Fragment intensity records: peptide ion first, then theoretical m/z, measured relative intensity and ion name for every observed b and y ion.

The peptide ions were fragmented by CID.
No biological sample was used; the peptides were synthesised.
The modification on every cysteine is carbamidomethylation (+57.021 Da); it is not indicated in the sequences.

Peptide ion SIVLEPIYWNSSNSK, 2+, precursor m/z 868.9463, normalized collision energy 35
300.192 4 b3
411.691 3 y7(2+)
413.276 4 b4
435.220 1 y4
522.252 3 y5
542.318 13 b5
598.291 4 y10(2+)
636.295 7 y6
639.371 1 b6
662.812 2 y11(2+)
719.354 5 y12(2+)
752.455 5 b7
768.888 14 y13(2+)
822.374 11 y7
825.430 3 y14(2+)
915.519 6 b8
985.437 10 y8
1098.521 2 y9
1101.598 4 b9
1195.574 100 y10
1215.641 2 b10
1302.673 2 b11
1324.617 18 y11
1437.701 7 y12
1503.748 2 b13
1536.769 1 y13
1590.780 2 b14

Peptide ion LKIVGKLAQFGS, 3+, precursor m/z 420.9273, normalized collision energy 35
163.071 5 y2
242.186 30 b2
310.140 18 y3
320.231 15 b6(2+)
355.270 10 b3
375.711 8 y7(2+)
376.773 45 b7(2+)
404.222 8 y8(2+)
412.292 40 b8(2+)
438.198 10 y4
454.339 15 b4
476.321 50 b9(2+)
509.235 8 y5
510.298 2 y10(2+)
511.360 8 b5
549.855 92 b10(2+)
574.345 5 y11(2+)
578.366 100 b11(2+)
622.320 2 y6
639.455 12 b6

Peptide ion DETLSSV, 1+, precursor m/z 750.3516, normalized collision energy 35
245.077 6 b2
292.150 5 y3
346.124 29 b3
405.234 12 y4
459.209 70 b4
506.282 25 y5
546.241 100 b5
633.273 96 b6
635.325 2 y6

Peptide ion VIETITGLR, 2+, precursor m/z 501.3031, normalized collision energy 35
175.119 2 y1
213.160 29 b2
288.203 3 y2
342.202 11 b3
345.224 25 y3
395.227 6 y7(2+)
443.250 14 b4
446.272 51 y4
451.769 5 y8(2+)
556.334 20 b5
559.356 12 y5
657.382 11 b6
660.404 30 y6
714.403 1 b7
789.446 100 y7
827.487 4 b8
902.531 2 y8

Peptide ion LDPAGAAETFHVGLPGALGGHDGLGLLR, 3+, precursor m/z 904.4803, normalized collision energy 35
497.775 11 y10(2+)
525.267 11 b6
628.414 33 y6
666.873 56 y14(2+)
725.346 11 b8
743.441 11 y7
751.926 33 y16(2+)
801.460 22 y17(2+)
802.907 11 b17(2+)
859.449 11 b18(2+)
869.989 56 y18(2+)
937.521 11 y9
943.523 33 y19(2+)
994.047 22 y20(2+)
994.543 89 y10
1042.513 22 b22(2+)
1058.568 56 y21(2+)
1094.087 100 y22(2+)
1107.627 11 y11
1129.606 33 y23(2+)
1158.116 78 y24(2+)
1193.635 22 y25(2+)
1209.590 11 b12
1242.161 44 y26(2+)
1332.738 22 y14
1379.695 22 b14

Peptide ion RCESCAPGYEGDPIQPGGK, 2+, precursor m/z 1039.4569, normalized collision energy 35
358.208 31 y4
446.182 1 b3
486.267 2 y5
693.244 4 b5
696.404 68 y7
740.285 1 b13(2+)
764.281 17 b6
811.431 1 y8
861.334 2 b7
868.452 6 y9
918.356 2 b8
997.495 3 y10
1081.419 6 b9
1210.462 12 b10
1217.580 1 y12
1267.483 2 b11
1314.632 12 y13
1382.510 100 b12
1385.670 4 y14
1592.647 10 b14
1632.732 2 y16
1720.705 32 b15

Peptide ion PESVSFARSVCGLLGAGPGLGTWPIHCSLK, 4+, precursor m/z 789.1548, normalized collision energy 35
227.103 2 b2
314.135 4 b3
347.229 1 y3
413.203 3 b4
427.731 6 y7(2+)
437.725 2 b8(2+)
437.901 1 y11(3+)
481.241 2 b9(2+)
489.259 3 y13(3+)
500.235 2 b5
507.260 6 y4
508.266 4 y14(3+)
520.771 5 y8(2+)
530.775 2 b10(2+)
531.945 2 y15(3+)
571.295 2 y9(2+)
588.647 3 y17(3+)
599.805 3 y10(2+)
610.790 4 b11(2+)
626.342 3 y18(3+)
639.301 8 b12(2+)
644.318 10 y5
645.349 6 y19(3+)
647.304 4 b6
656.348 4 y11(2+)
684.858 4 y12(2+)
695.843 27 b13(2+)
698.692 4 y20(3+)
718.341 4 b7
731.715 5 y21(3+)
733.385 36 y13(2+)
752.385 46 b14(2+)
757.403 8 y6
760.726 4 y22(3+)
761.895 37 y14(2+)
780.896 13 b15(2+)
797.414 4 y15(2+)
812.759 3 y23(3+)
816.414 21 b16(2+)
825.925 100 y16(2+)
836.439 14 y24(3+)
844.925 14 b17(2+)
854.455 53 y7
874.442 9 b8
882.467 50 y17(2+)
885.461 9 y25(3+)
893.451 4 b18(2+)
914.472 53 y26(3+)
921.962 15 b19(2+)
936.463 2 b27(3+)
939.009 5 y18(2+)
947.495 16 y27(3+)
961.474 5 b9
965.474 5 b28(3+)
967.519 12 y19(2+)
976.505 65 y28(3+)
978.504 11 b20(2+)
1007.015 3 b21(2+)
1019.520 22 y29(3+)
1040.535 14 y8
1047.535 12 y20(2+)
1057.539 7 b22(2+)
1060.542 6 b10
1097.069 2 y21(2+)
1141.582 7 y9
1150.578 2 b23(2+)
1198.604 18 y10
1199.105 12 b24(2+)
1220.573 2 b11
1277.594 5 b12
1311.688 2 y11
1368.709 1 y12
1390.678 2 b13
1464.255 2 y28(2+)
1465.762 2 y13
1503.762 2 b14

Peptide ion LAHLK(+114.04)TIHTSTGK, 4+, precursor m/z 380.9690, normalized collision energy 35
185.128 2 b2
247.134 2 y5(2+)
282.156 1 y8(3+)
305.182 2 y3
315.664 2 y6(2+)
322.187 5 b3
339.208 7 b5(2+)
343.538 10 b8(3+)
362.868 43 y9(3+)
372.206 31 y7(2+)
392.214 3 y4
400.563 5 y10(3+)
422.730 8 y8(2+)
435.271 3 b4
446.274 25 b7(2+)
458.921 12 b12(3+)
469.928 100 y12(3+)
493.262 5 y5
514.804 7 b8(2+)
543.799 3 y9(2+)
600.341 3 y10(2+)

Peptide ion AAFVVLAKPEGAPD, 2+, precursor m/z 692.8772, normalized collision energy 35
231.098 33 y2
290.150 3 b3
389.218 7 b4
488.199 12 y5
577.832 3 b12(2+)
585.251 43 y6
601.371 28 b6
621.840 2 y12(2+)
626.358 4 b13(2+)
672.408 44 b7
713.346 50 y7
784.384 34 y8
800.503 21 b8
897.468 23 y9
996.536 11 y10
1026.598 4 b10
1083.620 3 b11
1095.604 1 y11
1154.657 100 b12